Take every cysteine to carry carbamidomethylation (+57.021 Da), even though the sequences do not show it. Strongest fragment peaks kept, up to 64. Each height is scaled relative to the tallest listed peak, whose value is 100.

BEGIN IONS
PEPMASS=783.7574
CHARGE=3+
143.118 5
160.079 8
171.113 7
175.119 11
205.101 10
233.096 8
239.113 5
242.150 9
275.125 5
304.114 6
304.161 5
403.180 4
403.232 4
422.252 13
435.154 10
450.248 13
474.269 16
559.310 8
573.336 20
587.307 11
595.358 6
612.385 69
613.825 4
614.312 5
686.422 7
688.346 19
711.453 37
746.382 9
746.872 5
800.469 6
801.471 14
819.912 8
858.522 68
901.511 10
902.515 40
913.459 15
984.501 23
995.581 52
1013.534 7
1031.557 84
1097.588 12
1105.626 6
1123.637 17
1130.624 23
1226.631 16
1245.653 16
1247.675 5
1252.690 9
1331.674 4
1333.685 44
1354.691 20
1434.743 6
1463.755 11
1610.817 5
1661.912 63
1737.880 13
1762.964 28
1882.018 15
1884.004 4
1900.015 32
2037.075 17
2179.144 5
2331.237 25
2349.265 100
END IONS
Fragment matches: 143.12 [a(2)], 171.11 [b(2)], 175.12 [y(1)], 239.11 [int. HT], 242.15 [b(3)], 275.13 [int. HH], 422.25 [a(5)], 450.25 [b(5)], 559.31 [a(6)], 587.31 [b(6)], 595.36 [y(5)-NH3], 612.39 [y(5)], 613.83 [b(12)^2], 688.35 [b(7)], 711.45 [y(6)], 746.38 [b(14)^2], 819.91 [b(15)^2], 858.52 [y(7)], 913.46 [b(9)], 984.50 [b(10)], 995.58 [y(8)], 1097.59 [b(11)], 1123.64 [y(9)], 1130.62 [y(20)-H2O^2], 1226.63 [b(12)], 1252.69 [y(10)], 1354.69 [b(13)], 1661.91 [y(14)], 1737.88 [b(16)], 1762.96 [y(15)], 1882.02 [y(16)-H2O], 1900.02 [y(16)], 2037.08 [y(17)], 2179.14 [y(19)], 2349.27 [p]
Plausible peptides:
1. AVAAHHTPQALEQHFVPLVQR, 99%
Mods: none; Error: +0.1 ppm; Matched intensity: 66%; Bonds covered: 15 of 20; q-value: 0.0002; Precursor neutral mass: 2348.250 Da; Stretches of unproven order: A1-V2, P8-Q9, P17-Q20

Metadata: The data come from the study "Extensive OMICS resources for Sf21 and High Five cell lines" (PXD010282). Species listed for the study: Spodoptera frugiperda and Trichoplusia ni. Sample details: strain: High Five; material: cells; extract: tryptic peptides, high pH reversed-phase prefractionated; method: MaxQuant Andromeda peak list, HCD FTMS. The protein sample was treated with trypsin for digestion. Note that fragments of known charge are reported as if singly charged.